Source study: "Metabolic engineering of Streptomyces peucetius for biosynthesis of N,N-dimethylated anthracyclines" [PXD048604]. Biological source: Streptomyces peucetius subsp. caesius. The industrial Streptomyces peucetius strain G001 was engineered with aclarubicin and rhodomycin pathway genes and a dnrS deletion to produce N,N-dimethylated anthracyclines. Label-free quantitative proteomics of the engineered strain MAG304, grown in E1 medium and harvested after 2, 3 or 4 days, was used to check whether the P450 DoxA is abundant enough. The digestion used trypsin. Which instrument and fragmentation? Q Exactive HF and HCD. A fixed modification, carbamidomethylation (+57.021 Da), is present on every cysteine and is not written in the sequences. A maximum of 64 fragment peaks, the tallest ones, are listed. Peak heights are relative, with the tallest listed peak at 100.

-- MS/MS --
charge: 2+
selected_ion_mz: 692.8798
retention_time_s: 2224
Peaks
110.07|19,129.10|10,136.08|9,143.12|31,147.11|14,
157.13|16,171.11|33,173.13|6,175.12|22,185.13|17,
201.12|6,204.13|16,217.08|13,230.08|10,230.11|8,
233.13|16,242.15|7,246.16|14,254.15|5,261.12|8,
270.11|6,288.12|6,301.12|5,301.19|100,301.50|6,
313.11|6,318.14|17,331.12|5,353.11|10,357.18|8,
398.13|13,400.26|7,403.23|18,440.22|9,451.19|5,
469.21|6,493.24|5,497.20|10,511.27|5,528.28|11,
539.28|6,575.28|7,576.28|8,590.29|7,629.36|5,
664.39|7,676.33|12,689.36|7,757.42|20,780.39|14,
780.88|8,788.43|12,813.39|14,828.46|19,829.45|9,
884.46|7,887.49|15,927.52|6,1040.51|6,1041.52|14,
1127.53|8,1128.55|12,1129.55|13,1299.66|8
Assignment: GLADTVAGATQVPGK, firm, 99%
Modifications: none
Chemical formula: C59H101N17O21
Precursor neutral mass: 1383.745 Da
Peak labels: 147.11 is y1, 204.13 is y2, 301.19 is y3, 400.26 is y4, 629.36 is y6, 757.42 is y8, 828.46 is y9, 927.52 is y10, 171.11 is b2, 242.15 is b3, 357.18 is b4, 129.10 is y1-H2O, 440.22 is b5-H2O, 539.28 is b6-H2O, 143.12 is a2, 230.11 is internal GAT, 254.15 is internal VPG, 270.11 is internal ADT-H2O, 288.12 is internal ADT
Probable second peptide in the scan: IANDTPYGLSGAVHTGDVER [z=3] - 175.12 is y1, 185.13 is b2, 403.23 is y3, 575.28 is y5, 676.33 is y6, 813.39 is y7, 1040.51 is y10